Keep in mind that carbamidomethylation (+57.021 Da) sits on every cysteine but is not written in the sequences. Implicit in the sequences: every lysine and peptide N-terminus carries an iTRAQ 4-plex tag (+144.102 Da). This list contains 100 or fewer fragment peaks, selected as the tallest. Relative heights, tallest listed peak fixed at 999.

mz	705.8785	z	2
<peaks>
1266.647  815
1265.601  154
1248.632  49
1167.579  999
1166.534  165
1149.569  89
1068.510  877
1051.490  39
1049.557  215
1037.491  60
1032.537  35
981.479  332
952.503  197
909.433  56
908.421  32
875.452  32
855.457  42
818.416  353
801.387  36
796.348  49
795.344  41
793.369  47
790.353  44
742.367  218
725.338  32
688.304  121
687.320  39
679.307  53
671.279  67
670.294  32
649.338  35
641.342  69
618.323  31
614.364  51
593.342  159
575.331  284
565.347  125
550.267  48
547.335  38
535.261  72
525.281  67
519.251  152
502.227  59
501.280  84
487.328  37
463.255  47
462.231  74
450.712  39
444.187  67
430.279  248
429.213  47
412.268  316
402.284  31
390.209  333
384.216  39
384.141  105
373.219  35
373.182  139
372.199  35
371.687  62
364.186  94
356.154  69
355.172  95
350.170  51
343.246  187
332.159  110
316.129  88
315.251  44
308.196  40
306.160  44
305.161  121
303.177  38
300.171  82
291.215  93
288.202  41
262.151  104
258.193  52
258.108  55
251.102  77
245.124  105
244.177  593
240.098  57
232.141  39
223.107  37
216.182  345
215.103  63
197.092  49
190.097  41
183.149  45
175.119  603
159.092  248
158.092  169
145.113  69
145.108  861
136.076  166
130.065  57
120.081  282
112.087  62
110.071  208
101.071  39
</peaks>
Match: VVSYLWEQSR [0.99]
PTMs: only the fixed ones
Molecular formula: C62[13C]3H99N16[15N]O18
Theoretical neutral mass: 1409.7425 Da
Error: -0.0 ppm
Backbone bonds with an ion: 8 of 9
Observed mass: 1409.742 Da
Fragment ions: Imm-Q 101.071, Imm-R-NH3 112.087, Imm-Y 136.076, cleaved tag 145.108, y(1)-NH3 158.092, Imm-W 159.092, y(1) 175.119, a(1) 216.182, internal SY-CO 223.107, internal EQ-H2O 240.098, b(1) 244.177, y(2)-NH3 245.124, internal SY 251.102, internal EQ 258.108, y(2) 262.151, internal LW 300.171, a(2) 315.251, internal WE 316.129, internal VSY-H2O 332.159, b(2) 343.246, internal VSY 350.170, internal SYL 364.186, y(3)-H2O 372.199, y(3)-NH3 373.182, y(3) 390.209, a(3) 402.284, b(3)-H2O 412.268, internal LWE 429.213, b(3) 430.279, internal WEQ 444.187, internal VSYL 463.255, y(4)-NH3 502.227, y(4) 519.251, internal SYLW 550.267, a(4) 565.347, b(4)-H2O 575.331, b(4) 593.342, y(5)-H2O 687.320, y(5)-NH3 688.304, y(6)-NH3 801.387, y(6) 818.416, y(7) 981.479, y(8)-NH3 1051.490, y(8) 1068.510, y(9)-H2O 1149.569, y(9) 1167.579

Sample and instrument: Taxon: Mus musculus. Recorded for this sample: material: sperm; itraq mix: Cmtm4 knockout and wild type. Proteins were digested with trypsin. The mass spectrometer used for acquisition was Q Exactive.